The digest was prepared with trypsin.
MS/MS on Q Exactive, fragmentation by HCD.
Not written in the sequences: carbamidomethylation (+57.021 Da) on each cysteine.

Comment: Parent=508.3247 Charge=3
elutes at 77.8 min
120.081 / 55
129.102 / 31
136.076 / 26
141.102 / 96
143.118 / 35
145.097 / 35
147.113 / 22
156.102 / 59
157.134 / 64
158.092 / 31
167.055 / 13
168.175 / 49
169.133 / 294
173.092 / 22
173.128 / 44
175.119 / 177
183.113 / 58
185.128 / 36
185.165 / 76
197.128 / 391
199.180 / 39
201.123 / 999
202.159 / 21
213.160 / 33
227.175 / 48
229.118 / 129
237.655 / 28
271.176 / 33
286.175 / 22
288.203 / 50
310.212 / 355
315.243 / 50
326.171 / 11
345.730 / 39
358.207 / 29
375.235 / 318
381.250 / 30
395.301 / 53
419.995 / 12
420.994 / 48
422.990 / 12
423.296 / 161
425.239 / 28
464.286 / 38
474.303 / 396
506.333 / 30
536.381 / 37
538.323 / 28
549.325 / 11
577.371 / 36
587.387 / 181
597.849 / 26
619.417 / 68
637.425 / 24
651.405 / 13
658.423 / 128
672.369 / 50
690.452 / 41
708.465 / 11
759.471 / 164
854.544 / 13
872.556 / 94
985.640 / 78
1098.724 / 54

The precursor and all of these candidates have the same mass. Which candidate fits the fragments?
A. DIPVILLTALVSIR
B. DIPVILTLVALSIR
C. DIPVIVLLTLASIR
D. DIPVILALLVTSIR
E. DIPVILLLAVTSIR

A. The b and y ions that match come to 16 for A, 12 for B, 9 for C, 11 for D and 12 for E.

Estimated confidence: almost certain, 99%
Fragment matches:
145.097  int(TA-CO)
157.134  int(AL-CO)
158.092  y1-NH3
169.133  int(PV-CO)
173.092  int(TA)
175.119  y1
185.128  int(AL)
185.165  int(VI-CO)
197.128  int(PV)
199.180  int(IL-CO)
201.123  a2
213.160  int(VI)
227.175  int(IL)
229.118  b2
237.655  y4(2+)
271.176  y2-NH3
286.175  int(LTA)
288.203  y2
310.212  int(IPV)
326.171  b3
358.207  y3-NH3
375.235  y3
423.296  int(IPVI)
425.239  b4
474.303  y4
536.381  int(PVILL)
538.323  b5
587.387  y5
637.425  int(PVILLT)
651.405  b6
658.423  y6
759.471  y7
854.544  y8-H2O
872.556  y8
985.640  y9
1098.724  y10